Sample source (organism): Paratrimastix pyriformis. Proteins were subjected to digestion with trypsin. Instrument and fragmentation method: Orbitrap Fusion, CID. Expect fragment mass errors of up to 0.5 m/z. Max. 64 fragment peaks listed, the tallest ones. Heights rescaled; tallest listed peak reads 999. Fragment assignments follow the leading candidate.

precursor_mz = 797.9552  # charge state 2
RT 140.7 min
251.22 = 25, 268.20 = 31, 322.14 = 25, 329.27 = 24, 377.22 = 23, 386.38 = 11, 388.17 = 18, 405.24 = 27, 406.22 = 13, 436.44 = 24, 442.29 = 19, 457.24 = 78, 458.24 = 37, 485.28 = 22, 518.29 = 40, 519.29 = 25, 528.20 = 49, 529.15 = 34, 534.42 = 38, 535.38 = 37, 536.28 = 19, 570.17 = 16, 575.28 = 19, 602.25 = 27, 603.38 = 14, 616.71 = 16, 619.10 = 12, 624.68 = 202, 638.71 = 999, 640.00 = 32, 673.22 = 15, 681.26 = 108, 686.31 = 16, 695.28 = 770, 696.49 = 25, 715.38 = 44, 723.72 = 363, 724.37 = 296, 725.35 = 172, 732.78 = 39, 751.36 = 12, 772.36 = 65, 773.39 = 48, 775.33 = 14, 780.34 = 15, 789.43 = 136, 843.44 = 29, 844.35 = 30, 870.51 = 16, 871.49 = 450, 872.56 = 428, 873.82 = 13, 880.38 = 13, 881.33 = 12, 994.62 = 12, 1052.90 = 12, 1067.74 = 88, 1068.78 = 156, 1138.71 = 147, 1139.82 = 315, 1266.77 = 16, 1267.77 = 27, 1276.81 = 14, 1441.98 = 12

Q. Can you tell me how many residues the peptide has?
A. It has 13 residues.

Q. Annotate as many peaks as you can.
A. 329.27 -> b1, 442.29 -> b2, 457.24 -> y4, 528.20 -> y5, 602.25 -> b3, 638.71 -> b10 2+, 695.28 -> b11 2+, 715.38 -> b4, 723.72 -> b12 2+, 724.37 -> y7, 725.35 -> y7 isotope, 772.36 -> b5, 843.44 -> a6, 871.49 -> b6, 1067.74 -> b8, 1138.71 -> b9

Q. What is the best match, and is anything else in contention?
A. {"(tmt)-VLC(cam)LGVPVAHLGM": "near certain, 99%"}

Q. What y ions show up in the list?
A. y4, y5 and y7.

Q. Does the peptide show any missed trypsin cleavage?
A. None present.